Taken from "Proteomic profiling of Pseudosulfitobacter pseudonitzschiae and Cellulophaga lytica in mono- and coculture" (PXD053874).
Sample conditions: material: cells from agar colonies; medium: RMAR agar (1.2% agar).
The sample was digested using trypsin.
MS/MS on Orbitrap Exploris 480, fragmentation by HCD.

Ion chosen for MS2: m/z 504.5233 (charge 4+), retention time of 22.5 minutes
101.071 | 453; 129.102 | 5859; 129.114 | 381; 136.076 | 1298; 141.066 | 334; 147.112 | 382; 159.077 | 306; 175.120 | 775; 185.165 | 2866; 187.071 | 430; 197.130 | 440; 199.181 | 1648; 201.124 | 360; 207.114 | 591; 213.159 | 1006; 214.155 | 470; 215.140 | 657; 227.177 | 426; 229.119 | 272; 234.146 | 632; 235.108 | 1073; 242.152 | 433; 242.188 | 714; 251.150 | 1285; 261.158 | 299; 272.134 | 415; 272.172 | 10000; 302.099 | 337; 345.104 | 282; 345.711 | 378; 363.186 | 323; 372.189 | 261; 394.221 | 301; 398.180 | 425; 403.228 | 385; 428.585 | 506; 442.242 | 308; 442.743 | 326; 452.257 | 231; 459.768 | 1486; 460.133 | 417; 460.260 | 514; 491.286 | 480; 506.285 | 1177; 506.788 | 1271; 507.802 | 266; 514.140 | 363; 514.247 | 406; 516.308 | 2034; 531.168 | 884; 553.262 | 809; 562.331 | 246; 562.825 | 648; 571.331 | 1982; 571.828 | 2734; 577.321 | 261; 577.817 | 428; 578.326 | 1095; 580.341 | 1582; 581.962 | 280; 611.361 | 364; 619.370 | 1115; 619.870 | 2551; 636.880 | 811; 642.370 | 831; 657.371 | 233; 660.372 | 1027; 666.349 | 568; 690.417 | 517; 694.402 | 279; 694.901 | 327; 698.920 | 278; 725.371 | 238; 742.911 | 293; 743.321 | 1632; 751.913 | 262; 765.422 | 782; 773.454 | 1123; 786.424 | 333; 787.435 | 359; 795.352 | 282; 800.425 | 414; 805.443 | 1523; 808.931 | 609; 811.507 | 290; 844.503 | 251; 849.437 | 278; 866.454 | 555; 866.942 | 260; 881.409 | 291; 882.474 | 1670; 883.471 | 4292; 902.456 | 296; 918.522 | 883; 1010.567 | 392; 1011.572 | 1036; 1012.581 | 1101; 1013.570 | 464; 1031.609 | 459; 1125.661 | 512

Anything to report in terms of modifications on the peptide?
No, there is none to report.

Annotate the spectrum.
ion	m/z
y(1) +K	147.112
y(2) +S	234.146
y(3) +E	363.186
y(4) +K	491.286
y(5) +K	619.370
y(6) +A	690.417
y(6)++	345.711
y(7) +D	805.443
y(7)++	403.228
y(8) +I	918.522
y(8)++	459.768
y(9) +L	1031.609
y(9)++	516.308
y(10)++ +Q	580.341
y(11)++ +L	636.880
y(12)++ +D	694.402
y(14)++ +DN	808.931
y(15)++ +D	866.454
b(2) +VI	213.159
b(5) +ADD	514.247
b(7) +ND	743.321
y(1)-H2O	129.102
y(7)-H2O	787.435
y(7)-H2O++	394.221
y(9)-NH3++	507.802
y(10)-H2O++	571.331
y(10)-NH3++	571.828
y(13)-NH3++	742.911
y(14)-NH3++	800.425
b(16)-H2O++	882.474
a(2)	185.165
int ADD	302.099
int DDN	345.104
int DDND	460.133
immonium Q	101.071
y(12)++ M+1	694.901

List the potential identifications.
* VIADDNDLQLIDAKKESK - very high, 99%

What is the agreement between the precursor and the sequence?
Calculated m/z 504.5218 implies an error of +2.9 ppm.

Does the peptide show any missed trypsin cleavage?
n = 2; after K14 and K15.

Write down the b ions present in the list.
b2, b5 and b7.

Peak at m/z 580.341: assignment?
m/z 580.341 = y(10)++; the last 10 residues (QLIDAKKESK), charge 2+.